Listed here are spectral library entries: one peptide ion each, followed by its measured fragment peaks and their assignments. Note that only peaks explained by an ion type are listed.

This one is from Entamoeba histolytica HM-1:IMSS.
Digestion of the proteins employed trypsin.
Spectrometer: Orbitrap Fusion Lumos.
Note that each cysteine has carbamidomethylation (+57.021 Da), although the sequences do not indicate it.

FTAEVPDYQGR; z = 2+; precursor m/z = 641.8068
136.076 7 imm. Y
145.097 3 internal-TA-CO
158.092 2 y1-NH3
173.092 7 internal-TA
175.119 7 y1
201.087 14 internal-AE
201.123 3 internal-EV-CO
213.088 2 internal-PD
221.129 16 a2
229.118 2 internal-EV
231.113 18 b2-H2O
232.139 2 y2
249.124 12 b2
300.156 5 internal-AEV
302.134 8 internal-TAE
302.150 11 b3-H2O
320.161 4 b3
360.199 1 y3
368.175 5 y6++
417.709 2 y7++
421.209 5 a4
431.192 4 b4-H2O
449.203 9 b4
504.209 2 internal-PDYQ
523.262 21 y4
530.259 2 b5-H2O
621.265 1 y5-NH3
638.290 3 y5
718.314 5 y6-NH3
735.341 100 y6
834.409 19 y7
945.438 2 y8-H2O
963.451 12 y8
1034.489 28 y9
1135.536 3 y10
Certainty: almost certain

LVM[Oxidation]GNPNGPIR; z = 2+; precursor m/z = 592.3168
175.119 11 y1
185.165 55 a2
205.064 18 internal-M[Oxidation]G
213.160 22 b2
247.111 5 internal-VM[Oxidation]
304.132 3 internal-VM[Oxidation]G
319.107 15 internal-M[Oxidation]GN
327.190 5 y6++
360.195 7 b3
385.256 4 y3
418.176 3 internal-VM[Oxidation]GN
425.251 2 y4-NH3
442.278 10 y4
454.241 5 y9-CH4SO++
467.262 3 b5-CH4SO
477.727 8 y9-NH3++
486.239 8 y9++
503.775 4 y10-CH4SO++
531.259 2 b5
535.776 2 y10++
556.320 6 y5
560.320 4 prec-CH4SO++
636.346 6 y6-NH3
653.372 100 y6
750.388 3 y7-NH3
767.415 12 y7
807.409 3 y8-NH3
824.436 58 y8
907.473 45 y9-CH4SO
971.472 38 y9
Certainty: almost certain

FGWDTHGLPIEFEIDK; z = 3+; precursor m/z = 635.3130
159.092 100 imm. W
177.102 33 a2
205.097 31 b2
262.140 48 y2
326.171 29 y5++
340.188 16 internal-PIE
375.225 23 y3
495.762 18 y8++
504.267 19 y4
616.298 18 internal-PIEFE
649.343 13 y11++
651.334 29 y5
780.378 51 y6
801.339 16 b7
878.927 21 y15++
886.420 13 a8
893.461 18 y7
914.414 37 b8
990.513 85 y8
1160.620 28 y10
Certainty: almost certain

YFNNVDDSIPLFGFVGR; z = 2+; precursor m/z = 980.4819
175.119 4 y1
186.123 1 internal-NV-CO
201.098 3 internal-NN-CO
211.144 1 internal-IP
214.119 2 internal-NV
229.093 11 internal-NN
232.140 8 y2
262.119 4 internal-FN
283.144 21 a2
311.138 12 b2
328.161 7 internal-NNV
331.209 5 y3
376.162 4 internal-FNN
425.182 6 b3
443.189 2 internal-NNVD
475.230 2 internal-FNNV
478.277 3 y4
511.229 2 a4
522.197 5 b4-NH3
535.298 15 y5
539.224 7 b4
562.302 2 internal-PLFGF
610.298 3 a5
621.266 4 b5-NH3
638.292 7 b5
661.371 3 internal-PLFGFV
682.367 9 y6
795.450 3 y7
875.478 4 y8-NH3
892.502 100 y8
938.355 2 b8-NH3
1005.586 9 y9
1092.619 20 y10
1207.646 16 y11
1304.662 3 y12-H2O
1322.672 48 y12
1421.741 12 y13
1535.784 7 y14
1632.800 2 y15-NH3
1649.829 5 y15
Certainty: almost certain

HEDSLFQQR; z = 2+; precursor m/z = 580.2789
158.093 8 y1-NH3
175.119 43 y1
239.114 46 a2
249.099 15 b2-H2O
267.109 60 b2
364.126 10 b3-H2O
382.137 8 b3
571.273 8 prec-H2O++
578.304 12 y4
778.419 45 y6
893.446 100 y7
1022.490 84 y8
Certainty: almost certain